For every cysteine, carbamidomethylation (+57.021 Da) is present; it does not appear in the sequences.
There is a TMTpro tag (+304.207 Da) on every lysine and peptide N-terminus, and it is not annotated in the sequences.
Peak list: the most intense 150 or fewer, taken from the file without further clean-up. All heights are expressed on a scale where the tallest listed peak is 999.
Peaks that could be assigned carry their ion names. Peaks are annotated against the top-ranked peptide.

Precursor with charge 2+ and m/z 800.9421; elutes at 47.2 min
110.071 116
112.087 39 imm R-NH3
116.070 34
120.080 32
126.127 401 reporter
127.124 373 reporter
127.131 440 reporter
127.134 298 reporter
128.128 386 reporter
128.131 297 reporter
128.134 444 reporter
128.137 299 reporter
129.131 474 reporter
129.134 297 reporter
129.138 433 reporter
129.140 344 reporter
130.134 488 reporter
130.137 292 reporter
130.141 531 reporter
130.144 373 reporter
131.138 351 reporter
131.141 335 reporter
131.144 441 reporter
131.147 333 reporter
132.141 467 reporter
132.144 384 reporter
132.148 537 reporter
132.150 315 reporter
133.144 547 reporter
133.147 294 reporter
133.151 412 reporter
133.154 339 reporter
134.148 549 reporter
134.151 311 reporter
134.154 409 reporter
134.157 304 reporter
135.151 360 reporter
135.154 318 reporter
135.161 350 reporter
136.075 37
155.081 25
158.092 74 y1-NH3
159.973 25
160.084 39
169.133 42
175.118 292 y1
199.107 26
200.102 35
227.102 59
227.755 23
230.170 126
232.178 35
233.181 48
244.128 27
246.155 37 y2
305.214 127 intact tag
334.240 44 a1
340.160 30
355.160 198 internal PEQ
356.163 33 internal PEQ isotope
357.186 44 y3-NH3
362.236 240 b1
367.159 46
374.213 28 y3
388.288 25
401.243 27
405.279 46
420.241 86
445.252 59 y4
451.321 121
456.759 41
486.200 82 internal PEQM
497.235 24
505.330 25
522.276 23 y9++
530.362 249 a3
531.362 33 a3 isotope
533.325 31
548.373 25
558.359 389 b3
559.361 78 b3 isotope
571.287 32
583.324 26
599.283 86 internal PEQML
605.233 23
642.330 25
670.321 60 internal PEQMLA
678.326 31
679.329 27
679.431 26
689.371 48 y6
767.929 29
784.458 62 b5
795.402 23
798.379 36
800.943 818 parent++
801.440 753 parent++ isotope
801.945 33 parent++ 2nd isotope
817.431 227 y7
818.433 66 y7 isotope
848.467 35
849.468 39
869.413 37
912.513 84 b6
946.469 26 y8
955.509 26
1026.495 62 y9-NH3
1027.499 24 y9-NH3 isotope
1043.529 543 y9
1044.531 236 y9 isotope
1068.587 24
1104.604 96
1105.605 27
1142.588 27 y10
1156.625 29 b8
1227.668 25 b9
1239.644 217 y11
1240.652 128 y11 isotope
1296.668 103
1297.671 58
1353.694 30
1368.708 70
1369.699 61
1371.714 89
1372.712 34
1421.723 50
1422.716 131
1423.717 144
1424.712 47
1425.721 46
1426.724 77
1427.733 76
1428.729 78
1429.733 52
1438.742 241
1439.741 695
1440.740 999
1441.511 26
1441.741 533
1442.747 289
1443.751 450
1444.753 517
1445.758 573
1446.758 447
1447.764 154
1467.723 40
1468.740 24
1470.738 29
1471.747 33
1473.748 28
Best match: GPVPEQMLAQAR
ID confidence: 99%
Mods: only the fixed ones
Formula: C63[13C]7H118N18[15N]2O20S
Theoretical neutral mass: 1599.8728 Da
Error: -1.9 ppm
Cleavages seen: 10 of 11
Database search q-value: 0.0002
Species: Homo sapiens
Precursor neutral mass: 1599.870 Da
Order not fixed by the main ion series: M7-L8

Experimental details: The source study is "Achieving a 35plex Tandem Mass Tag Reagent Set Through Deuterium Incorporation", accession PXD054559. The sample is from Homo sapiens. Recorded for this sample: material: cells. Proteins were subjected to digestion with trypsin. Fragmentation | HCD.